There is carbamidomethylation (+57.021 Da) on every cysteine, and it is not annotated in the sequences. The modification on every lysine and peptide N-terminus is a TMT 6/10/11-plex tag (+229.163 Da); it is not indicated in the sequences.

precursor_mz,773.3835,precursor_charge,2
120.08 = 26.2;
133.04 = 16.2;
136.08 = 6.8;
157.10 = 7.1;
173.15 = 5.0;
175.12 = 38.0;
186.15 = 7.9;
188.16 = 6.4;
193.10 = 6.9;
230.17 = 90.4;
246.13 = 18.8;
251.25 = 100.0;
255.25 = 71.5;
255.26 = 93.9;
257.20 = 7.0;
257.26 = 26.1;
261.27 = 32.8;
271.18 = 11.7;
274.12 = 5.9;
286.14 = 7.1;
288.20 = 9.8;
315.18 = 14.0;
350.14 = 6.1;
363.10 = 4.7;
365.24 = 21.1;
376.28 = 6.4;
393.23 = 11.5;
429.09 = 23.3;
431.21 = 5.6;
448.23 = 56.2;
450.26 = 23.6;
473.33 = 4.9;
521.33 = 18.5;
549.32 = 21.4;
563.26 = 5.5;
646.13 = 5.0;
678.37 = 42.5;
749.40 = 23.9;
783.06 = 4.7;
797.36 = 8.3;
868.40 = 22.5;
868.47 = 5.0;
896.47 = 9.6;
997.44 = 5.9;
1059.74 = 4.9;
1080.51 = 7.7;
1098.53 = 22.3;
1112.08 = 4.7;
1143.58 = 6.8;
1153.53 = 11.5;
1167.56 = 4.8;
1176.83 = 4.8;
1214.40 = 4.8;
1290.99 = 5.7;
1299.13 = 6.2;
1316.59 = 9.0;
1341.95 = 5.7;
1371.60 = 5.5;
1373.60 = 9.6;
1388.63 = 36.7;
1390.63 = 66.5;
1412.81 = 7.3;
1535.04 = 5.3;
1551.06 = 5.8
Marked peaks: {"230.17": "intact tag", "448.23": "y3+", "678.37": "b4+", "175.12": "y1+", "120.08": "F immonium", "749.40": "b5+", "450.26": "b2+", "868.40": "y7+", "1098.53": "b8+", "549.32": "b3+", "365.24": "a1+", "521.33": "a3+", "133.04": "C(cam) immonium", "271.18": "y2-NH3+", "1153.53": "y10+", "393.23": "b1+", "288.20": "y2+", "896.47": "b6+", "797.36": "y6+", "1080.51": "b8-H2O+", "286.14": "internal GVE", "136.08": "Y immonium", "350.14": "internal FSD", "997.44": "y8+", "431.21": "y3-NH3+", "563.26": "y4+", "868.47": "a6+", "363.10": "internal SDC"}
Rank 1: YGVEAFSDCLR 0.99
Calculated mass: 1544.7496 Da
Precursor mass error: +1.8 ppm
Intensity explained: 46%
Bond coverage: 10 of 10
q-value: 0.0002
Observed mass: 1544.752 Da
Order taken from the database: none

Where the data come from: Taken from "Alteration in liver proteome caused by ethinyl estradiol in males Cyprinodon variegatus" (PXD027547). Species: Cyprinodon variegatus. Experimental condition: run type: fraction series; material: liver; sex: male; TMT mix: 5 ethinyl estradiol 100 ng/L pools and 5 solvent control (DMSO) pools; time: 7 days exposure. Peptides were produced with trypsin as the protease. Instrument for these spectra: LTQ Orbitrap Elite.